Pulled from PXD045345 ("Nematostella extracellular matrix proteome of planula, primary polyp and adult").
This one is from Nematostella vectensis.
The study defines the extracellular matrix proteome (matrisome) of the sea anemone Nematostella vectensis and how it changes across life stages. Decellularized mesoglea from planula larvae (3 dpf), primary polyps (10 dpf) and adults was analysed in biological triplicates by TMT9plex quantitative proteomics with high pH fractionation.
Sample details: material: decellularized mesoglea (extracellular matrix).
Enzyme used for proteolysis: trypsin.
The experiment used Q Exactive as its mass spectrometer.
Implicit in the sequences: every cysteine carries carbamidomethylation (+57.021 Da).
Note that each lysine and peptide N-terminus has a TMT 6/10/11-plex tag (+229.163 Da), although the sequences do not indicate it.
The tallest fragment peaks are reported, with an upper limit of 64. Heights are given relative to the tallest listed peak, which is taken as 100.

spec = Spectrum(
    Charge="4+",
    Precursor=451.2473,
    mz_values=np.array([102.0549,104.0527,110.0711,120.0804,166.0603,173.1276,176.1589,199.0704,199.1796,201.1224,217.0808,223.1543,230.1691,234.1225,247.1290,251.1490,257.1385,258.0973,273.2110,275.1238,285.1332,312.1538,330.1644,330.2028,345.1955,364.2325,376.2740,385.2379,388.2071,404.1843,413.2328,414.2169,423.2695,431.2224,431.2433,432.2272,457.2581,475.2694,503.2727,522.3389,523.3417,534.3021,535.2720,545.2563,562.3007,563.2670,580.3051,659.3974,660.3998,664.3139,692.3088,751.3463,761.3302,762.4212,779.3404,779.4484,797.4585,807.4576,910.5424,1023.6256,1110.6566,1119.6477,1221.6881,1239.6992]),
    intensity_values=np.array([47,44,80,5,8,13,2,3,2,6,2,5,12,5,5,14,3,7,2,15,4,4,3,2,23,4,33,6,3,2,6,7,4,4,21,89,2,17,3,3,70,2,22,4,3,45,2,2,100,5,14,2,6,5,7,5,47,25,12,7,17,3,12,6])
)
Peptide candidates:
1. DSMESLIHHFK [very strong]
Calculated monoisotopic mass: 1800.9598 Da | Precursor mass error: +0.1 ppm | Intensity explained: 86% | Backbone bonds with an ion: 10 of 10 | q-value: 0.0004 | Precursor neutral mass: 1800.960 Da
Fragment annotation:
660.3998 y3
432.2272 b2
110.0711 Imm-H
523.3417 y2
797.4585 y4
102.0549 Imm-E
563.2670 b3
104.0527 Imm-M
376.2740 y1
345.1955 b1
535.2720 a3
1110.6566 y7
275.1238 int HH
692.3088 b4
251.1490 int IH
173.1276 int SL-CO
230.1691 tag ion
910.5424 y5
1221.6881 y8-H2O
779.3404 b5
414.2169 b2-H2O
1023.6256 y6
201.1224 int SL
761.3302 b5-H2O
1239.6992 y8
120.0804 Imm-F
664.3139 a4
779.4484 y4-H2O
223.1543 int IH-CO
247.1290 int HH-CO
285.1332 int HF
364.2325 int LIH
312.1538 int ESL-H2O
545.2563 b3-H2O
199.0704 int ES-H2O
388.2071 int IHH
257.1385 int HF-CO
330.1644 int ESL
751.3463 a5
217.0808 int ES